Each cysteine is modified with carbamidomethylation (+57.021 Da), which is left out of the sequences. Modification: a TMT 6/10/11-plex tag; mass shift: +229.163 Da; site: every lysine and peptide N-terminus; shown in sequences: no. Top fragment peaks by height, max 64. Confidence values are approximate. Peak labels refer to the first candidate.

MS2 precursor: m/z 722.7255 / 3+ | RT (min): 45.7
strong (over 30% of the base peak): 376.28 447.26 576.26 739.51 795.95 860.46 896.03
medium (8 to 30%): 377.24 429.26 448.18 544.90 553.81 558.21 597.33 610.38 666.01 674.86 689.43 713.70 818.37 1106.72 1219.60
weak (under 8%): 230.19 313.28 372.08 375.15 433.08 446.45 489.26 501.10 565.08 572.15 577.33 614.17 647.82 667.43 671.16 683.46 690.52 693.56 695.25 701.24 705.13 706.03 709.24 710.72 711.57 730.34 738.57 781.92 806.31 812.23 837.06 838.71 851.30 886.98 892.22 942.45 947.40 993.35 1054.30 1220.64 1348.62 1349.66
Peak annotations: 376.28 -> y1; 429.26 -> y2-H2O; 447.26 -> y2; 448.18 -> y2 isotope; 544.90 -> b8-H2O++; 553.81 -> b8++; 558.21 -> y3-H2O; 565.08 -> b3; 576.26 -> y3; 577.33 -> y3 isotope; 610.38 -> b9++; 666.01 -> b10-H2O++ or b4; 674.86 -> b10++; 689.43 -> y4; 690.52 -> y4 isotope; 730.34 -> b11-H2O++; 739.51 -> b11++; 795.95 -> b12++; 818.37 -> y5; 860.46 -> b13++; 892.22 -> b6; 947.40 -> y6; 993.35 -> b7; 1106.72 -> b8; 1219.60 -> b9; 1220.64 -> b9 isotope; 1348.62 -> b10; 1349.66 -> b10 isotope
Plausible peptides:
#1 M[Oxidation]TSTPETLLEEIEAK, 0.99
Molecular formula: C88[13C]8H162N18[15N]2O33S; Error: +0.2 ppm; Intensity explained: 73%; Residues whose order the peaks leave open: M1-S3, T4-E6

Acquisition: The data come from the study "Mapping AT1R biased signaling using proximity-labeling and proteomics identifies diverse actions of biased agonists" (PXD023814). Taxonomy: Homo sapiens. Conditions of this sample: material: cells (streptavidin-enriched proximity-labeled proteins); genotype: doxycycline-inducible AT1R-APEX overexpression; extract: biotin-streptavidin enrichment; method: TMT multiplexed labeling, Orbitrap. Proteolysis was carried out with trypsin. Fragmentation = CID. Fragment tolerance: 0.5 m/z.